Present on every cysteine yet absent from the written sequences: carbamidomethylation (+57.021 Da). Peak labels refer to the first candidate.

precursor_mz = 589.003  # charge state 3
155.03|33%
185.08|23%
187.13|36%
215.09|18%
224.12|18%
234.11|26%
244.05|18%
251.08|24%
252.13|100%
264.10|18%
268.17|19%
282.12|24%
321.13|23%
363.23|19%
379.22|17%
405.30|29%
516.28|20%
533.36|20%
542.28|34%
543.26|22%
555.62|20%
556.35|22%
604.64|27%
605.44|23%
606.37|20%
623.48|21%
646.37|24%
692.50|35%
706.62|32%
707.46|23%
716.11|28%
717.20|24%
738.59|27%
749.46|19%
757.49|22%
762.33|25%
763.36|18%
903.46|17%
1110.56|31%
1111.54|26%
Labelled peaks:
155.03: y1
405.30: y3
646.37: y5
251.08: y2-NH3
757.49: y6-NH3
533.36: y4
516.28: y8++ or y4-NH3
268.17: y2
363.23: b3
749.46: b12++ or y12-H2O++
903.46: y7
Sequence: K(+8.01)LIQDQQEQIQHLK(+8.01) (confident)
Modifications: a heavy SILAC label on K1 and a heavy SILAC label on K14
Molecular formula: C64[13C]12H129N19[15N]4O24
Share of listed intensity explained: 24%

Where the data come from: Species of origin: Homo sapiens. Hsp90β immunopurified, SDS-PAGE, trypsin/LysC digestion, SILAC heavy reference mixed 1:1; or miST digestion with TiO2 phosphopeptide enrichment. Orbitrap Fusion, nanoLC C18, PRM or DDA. Note that the instrument was Orbitrap Fusion. The fragment scans are low resolution (about ±0.5 m/z).